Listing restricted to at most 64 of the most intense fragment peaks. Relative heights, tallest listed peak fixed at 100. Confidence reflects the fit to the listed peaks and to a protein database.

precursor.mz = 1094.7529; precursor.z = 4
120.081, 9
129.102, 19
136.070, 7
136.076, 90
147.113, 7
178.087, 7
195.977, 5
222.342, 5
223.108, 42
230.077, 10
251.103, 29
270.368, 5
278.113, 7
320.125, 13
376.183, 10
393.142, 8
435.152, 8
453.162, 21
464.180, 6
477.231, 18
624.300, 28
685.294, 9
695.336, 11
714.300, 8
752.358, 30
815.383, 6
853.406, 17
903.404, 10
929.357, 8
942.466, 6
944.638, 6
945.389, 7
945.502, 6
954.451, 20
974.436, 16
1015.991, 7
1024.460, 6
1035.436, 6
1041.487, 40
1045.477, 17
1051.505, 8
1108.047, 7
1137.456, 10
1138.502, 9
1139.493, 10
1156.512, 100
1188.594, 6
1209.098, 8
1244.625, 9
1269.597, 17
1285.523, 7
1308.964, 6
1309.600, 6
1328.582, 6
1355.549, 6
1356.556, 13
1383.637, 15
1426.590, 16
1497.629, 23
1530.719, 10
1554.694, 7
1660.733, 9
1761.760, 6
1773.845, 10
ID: YSSDPSEYHAFAAAYNDATTIAEKLEFNIN[Deamidated]STTGAFTNDK (near certain)
Formula: C193H279N47O70
Calculated monoisotopic mass: 4374.9717 Da
Error: +2.5 ppm
Share of listed intensity explained: 75%
Cleavages seen: 22 of 39
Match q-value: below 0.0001
Residues whose order the peaks leave open: Y1-S2, S3-D4, P5-Y8, H9-A10, F11-A12, Y15-D17, A18-I21, A22-E26, N38-D39
Annotation: 120.081 F immonium, 129.102 y1-H2O, 136.076 Y immonium, 147.113 y1, 223.108 a2, 230.077 ND internal, 251.103 b2, 278.113 YN internal, 320.125 b3-H2O, 376.183 y3, 393.142 YND internal, 435.152 b4-H2O, 453.162 b4, 464.180 AYND internal, 477.231 y4, 624.300 y5, 685.294 PSEYHA internal, 695.336 y6, 752.358 y7, 853.406 y8, 929.357 b8, 945.389 b17(2+), 954.451 y9, 1024.460 y10-NH3, 1041.487 y10, 1137.456 b10, 1138.502 b21(2+), 1139.493 y11-NH3, 1156.512 y11, 1269.597 y12, 1355.549 b12, 1383.637 y13, 1426.590 b13, 1497.629 b14, 1530.719 y14

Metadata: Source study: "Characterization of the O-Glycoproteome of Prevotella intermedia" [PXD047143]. Material from Prevotella intermedia ATCC 25611 = DSM 20706 was analysed. Enzyme: trypsin. What were the spectra measured on? Orbitrap Fusion Lumos.